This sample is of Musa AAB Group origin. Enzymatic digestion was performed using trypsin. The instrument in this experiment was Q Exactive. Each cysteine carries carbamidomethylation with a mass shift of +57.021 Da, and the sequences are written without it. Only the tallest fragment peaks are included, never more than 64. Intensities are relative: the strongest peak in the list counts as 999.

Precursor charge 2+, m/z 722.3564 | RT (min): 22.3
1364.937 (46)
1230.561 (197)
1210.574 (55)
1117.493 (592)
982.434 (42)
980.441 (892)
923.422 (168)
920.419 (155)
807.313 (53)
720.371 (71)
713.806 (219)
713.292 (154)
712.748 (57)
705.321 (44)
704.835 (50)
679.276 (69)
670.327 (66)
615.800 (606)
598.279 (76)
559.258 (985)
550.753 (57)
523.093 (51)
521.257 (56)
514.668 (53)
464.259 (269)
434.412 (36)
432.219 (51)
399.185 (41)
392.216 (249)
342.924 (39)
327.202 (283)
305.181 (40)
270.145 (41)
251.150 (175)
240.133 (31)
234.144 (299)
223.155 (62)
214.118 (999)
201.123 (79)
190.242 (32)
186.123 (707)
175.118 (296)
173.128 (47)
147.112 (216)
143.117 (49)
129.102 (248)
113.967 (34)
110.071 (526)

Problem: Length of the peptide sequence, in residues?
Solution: The peptide is 14 residues long.

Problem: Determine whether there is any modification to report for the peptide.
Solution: No modifications to list.

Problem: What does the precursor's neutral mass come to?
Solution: M = (m/z − 1.00728) × 2 = 1442.698 Da.

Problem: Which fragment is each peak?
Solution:
immonium H 110.071
y1-H2O 129.102
y1 147.112
int(SI-CO) 173.128
a2 186.123
int(SI) 201.123
b2 214.118
int(IH-CO) 223.155
y2 234.144
int(IH) 251.150
y3 305.181
b3 327.202
y4 392.216
b4 464.259
y5 521.257
y11-NH3^2 550.753
y11^2 559.258
y12^2 615.800
b7-H2O 705.321
y9 923.422
y10 980.441
b12 1210.574

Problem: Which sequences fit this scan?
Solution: NVIHGSDSIESASK
P(correct): 0.99